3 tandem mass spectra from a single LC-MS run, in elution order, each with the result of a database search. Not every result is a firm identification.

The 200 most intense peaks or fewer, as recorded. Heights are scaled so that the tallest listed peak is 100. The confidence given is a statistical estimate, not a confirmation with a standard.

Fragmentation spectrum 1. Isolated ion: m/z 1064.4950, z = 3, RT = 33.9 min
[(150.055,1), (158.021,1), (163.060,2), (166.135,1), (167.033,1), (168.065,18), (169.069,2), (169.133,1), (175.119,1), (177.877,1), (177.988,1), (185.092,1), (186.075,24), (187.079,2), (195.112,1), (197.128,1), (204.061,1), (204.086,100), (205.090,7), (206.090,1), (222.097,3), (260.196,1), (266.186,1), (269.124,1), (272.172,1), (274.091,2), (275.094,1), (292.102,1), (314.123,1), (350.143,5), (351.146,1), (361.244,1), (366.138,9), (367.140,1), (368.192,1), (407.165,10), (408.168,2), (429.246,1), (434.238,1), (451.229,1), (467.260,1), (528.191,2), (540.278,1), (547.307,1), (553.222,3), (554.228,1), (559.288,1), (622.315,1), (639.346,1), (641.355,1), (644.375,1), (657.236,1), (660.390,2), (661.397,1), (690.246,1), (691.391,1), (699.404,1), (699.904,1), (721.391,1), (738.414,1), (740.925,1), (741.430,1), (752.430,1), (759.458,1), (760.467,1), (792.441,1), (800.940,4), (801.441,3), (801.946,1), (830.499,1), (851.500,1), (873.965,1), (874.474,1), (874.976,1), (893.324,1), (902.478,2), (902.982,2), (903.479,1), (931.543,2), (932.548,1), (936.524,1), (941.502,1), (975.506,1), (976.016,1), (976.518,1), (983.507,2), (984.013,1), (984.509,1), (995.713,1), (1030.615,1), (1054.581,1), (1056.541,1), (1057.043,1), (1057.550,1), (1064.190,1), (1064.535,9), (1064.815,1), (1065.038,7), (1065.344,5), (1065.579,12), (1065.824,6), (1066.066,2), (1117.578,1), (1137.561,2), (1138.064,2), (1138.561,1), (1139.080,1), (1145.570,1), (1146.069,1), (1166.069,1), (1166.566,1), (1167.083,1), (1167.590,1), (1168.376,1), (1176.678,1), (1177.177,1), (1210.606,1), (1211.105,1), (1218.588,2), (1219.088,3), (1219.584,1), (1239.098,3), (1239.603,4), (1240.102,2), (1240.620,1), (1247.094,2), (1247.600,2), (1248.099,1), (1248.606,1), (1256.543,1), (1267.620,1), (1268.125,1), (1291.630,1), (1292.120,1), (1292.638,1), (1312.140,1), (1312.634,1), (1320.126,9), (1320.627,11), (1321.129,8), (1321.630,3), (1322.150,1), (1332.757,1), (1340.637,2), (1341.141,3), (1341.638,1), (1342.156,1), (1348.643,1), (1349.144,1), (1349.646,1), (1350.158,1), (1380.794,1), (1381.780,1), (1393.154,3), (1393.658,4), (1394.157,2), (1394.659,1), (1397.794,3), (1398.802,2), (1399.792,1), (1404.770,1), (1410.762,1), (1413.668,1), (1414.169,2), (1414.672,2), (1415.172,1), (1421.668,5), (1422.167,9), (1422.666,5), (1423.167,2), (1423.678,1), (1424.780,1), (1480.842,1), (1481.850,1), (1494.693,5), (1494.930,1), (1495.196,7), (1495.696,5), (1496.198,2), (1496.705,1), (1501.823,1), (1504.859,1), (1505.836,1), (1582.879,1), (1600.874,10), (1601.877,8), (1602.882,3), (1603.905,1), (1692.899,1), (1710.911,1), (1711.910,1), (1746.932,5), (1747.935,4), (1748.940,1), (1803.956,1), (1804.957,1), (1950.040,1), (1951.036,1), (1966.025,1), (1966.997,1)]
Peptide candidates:
1) VPGNVTAVLGETLK, glycosylated (about 1794 Da of glycan, composition uncertain) (90%)
Measured neutral mass: 3190.463 Da
Peak assignments:
168.065,oxonium HexNAc-2H2O
169.069,oxonium HexNAc-2H2O M+1
186.075,oxonium HexNAc-H2O
187.079,oxonium HexNAc-H2O M+1
204.086,oxonium HexNAc
205.090,oxonium HexNAc M+1
206.090,oxonium HexNAc M+2
269.124,int(PGN)
366.138,oxonium HexHexNAc
367.140,oxonium HexHexNAc M+1
368.192,int(PGNV)
528.191,oxonium Hex2HexNAc
540.278,int(PGNVTA)
547.307,y5
660.390,y6
661.397,y6 M+1
759.458,y7
760.467,y7 M+1
800.940,Y1^2
801.441,Y1^2 M+1
801.946,Y1^2 M+2
902.478,Y2^2
902.982,Y2^2 M+1
903.479,Y2^2 M+2
931.543,y9
932.548,y9 M+1
983.507,Y3^2
984.013,Y3^2 M+1
984.509,Y3^2 M+2
1397.794,Y0
1398.802,Y0 M+1
1600.874,Y1
1601.877,Y1 M+1
1602.882,Y1 M+2
1746.932,Y1+Fuc
1747.935,Y1+Fuc M+1
1748.940,Y1+Fuc M+2

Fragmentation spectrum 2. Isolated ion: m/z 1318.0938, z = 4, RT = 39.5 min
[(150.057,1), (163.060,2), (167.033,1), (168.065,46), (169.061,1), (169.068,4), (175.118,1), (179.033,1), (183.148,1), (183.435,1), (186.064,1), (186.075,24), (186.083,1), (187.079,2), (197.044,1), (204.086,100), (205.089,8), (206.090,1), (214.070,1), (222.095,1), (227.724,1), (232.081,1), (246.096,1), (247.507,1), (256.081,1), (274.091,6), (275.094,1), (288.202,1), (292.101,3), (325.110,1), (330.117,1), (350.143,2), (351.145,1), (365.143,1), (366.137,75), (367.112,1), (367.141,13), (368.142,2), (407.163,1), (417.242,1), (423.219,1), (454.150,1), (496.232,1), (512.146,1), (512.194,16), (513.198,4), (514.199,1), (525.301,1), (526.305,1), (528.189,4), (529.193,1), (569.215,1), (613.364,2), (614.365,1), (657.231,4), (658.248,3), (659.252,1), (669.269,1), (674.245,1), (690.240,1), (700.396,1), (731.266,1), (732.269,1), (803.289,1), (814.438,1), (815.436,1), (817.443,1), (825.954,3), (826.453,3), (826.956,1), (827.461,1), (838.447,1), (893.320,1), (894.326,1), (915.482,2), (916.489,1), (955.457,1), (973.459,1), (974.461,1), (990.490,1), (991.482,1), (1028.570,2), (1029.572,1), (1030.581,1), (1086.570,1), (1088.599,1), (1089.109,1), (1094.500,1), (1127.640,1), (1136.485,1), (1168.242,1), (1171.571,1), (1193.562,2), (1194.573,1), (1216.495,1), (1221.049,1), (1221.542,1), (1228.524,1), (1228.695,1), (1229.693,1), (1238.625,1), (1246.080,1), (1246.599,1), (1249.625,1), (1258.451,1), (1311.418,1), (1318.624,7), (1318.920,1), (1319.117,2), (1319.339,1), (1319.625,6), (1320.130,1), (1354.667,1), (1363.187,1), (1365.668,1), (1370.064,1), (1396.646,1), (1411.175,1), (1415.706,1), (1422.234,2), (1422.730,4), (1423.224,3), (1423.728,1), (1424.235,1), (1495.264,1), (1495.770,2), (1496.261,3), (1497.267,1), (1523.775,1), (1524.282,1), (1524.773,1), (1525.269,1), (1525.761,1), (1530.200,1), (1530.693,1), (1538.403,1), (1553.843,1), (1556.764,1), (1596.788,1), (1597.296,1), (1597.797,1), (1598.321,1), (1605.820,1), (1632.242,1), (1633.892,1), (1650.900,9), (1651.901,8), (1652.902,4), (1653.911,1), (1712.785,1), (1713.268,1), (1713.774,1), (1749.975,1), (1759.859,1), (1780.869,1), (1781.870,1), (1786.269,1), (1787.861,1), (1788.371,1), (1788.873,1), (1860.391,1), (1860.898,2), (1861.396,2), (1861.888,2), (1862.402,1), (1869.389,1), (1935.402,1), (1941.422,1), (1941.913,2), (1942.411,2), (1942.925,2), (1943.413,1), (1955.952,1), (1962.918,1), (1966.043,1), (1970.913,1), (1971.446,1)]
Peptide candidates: unknown
Measured neutral mass: 5268.346 Da

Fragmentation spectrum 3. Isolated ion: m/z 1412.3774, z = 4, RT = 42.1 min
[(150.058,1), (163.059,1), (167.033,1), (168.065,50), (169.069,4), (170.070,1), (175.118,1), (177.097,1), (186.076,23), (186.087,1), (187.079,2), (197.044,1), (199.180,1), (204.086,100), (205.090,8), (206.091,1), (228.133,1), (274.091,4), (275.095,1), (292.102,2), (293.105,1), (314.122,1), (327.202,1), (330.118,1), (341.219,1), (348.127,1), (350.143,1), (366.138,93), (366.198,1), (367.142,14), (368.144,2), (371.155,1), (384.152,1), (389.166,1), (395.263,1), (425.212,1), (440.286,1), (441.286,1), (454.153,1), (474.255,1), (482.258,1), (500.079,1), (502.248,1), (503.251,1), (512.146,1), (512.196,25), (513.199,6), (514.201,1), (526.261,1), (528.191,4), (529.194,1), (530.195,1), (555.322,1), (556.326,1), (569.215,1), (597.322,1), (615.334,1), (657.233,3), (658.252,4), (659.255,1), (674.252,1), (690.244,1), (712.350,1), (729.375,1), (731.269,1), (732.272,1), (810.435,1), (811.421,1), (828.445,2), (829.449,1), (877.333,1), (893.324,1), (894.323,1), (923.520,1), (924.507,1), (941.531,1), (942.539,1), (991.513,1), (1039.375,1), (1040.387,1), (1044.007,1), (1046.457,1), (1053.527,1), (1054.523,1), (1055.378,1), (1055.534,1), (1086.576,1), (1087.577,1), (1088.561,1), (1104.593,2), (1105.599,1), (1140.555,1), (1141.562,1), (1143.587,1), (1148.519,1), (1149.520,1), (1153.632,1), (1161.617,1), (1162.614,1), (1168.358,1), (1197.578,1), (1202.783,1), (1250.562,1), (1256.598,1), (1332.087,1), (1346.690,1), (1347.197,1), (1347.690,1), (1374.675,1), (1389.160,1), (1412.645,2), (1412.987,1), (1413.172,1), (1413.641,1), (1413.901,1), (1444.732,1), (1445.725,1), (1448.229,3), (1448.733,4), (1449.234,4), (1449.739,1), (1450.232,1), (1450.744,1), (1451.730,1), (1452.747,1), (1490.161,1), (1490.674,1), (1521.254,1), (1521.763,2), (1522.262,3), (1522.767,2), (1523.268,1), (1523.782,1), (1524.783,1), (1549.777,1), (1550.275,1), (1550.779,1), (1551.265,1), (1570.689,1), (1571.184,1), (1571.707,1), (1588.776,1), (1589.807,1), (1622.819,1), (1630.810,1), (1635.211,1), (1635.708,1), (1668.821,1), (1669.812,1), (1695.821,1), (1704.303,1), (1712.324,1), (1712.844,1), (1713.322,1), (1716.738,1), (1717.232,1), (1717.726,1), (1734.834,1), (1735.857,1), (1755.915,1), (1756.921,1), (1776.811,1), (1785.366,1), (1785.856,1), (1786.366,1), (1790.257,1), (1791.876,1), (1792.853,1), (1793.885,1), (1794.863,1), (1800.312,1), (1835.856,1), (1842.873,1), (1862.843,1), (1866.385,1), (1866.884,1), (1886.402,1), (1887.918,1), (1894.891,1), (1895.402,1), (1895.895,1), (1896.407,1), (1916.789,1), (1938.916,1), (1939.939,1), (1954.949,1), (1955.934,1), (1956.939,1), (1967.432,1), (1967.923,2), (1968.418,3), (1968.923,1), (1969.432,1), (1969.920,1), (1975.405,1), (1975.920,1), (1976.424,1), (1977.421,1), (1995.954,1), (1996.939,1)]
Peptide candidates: none found
Measured neutral mass: 5645.480 Da

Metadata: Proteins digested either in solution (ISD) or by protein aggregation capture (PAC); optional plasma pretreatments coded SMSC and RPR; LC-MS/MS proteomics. Protein digestion was performed with trypsin. Fragmentation type: HCD.